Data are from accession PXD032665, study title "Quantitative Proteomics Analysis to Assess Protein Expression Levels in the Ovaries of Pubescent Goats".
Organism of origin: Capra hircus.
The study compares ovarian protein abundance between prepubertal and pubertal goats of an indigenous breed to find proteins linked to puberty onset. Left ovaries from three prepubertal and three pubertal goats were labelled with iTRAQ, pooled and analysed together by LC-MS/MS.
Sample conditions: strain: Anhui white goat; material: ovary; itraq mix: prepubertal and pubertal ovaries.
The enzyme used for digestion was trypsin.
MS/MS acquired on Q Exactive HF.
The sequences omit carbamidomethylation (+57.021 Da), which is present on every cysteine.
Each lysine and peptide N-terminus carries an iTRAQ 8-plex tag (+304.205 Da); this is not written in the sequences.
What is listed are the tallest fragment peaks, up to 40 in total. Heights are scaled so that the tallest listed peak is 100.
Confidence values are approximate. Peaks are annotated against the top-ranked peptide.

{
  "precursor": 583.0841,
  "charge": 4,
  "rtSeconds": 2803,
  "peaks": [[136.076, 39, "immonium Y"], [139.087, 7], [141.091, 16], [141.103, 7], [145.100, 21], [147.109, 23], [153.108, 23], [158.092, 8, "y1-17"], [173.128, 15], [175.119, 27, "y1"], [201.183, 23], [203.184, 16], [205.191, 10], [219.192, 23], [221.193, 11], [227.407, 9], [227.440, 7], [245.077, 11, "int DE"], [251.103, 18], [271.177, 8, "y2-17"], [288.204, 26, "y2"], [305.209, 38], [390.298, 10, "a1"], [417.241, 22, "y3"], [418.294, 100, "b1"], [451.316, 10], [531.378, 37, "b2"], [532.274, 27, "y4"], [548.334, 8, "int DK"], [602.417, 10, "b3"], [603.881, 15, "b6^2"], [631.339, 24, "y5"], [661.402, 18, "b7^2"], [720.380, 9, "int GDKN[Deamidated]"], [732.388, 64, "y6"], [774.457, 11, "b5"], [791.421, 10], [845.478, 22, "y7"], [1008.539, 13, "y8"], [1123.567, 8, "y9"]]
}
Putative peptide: ILAGDKN[Deamidated]YITVDELR
Probability: 99%
Other candidates: none found
Modified residues: deamidation on N7; Calculated monoisotopic mass: 2328.3150 Da; Error: -3.3 ppm; Intensity explained: 64%; Precursor neutral mass: 2328.307 Da; Residues the ladder does not order: G4-D5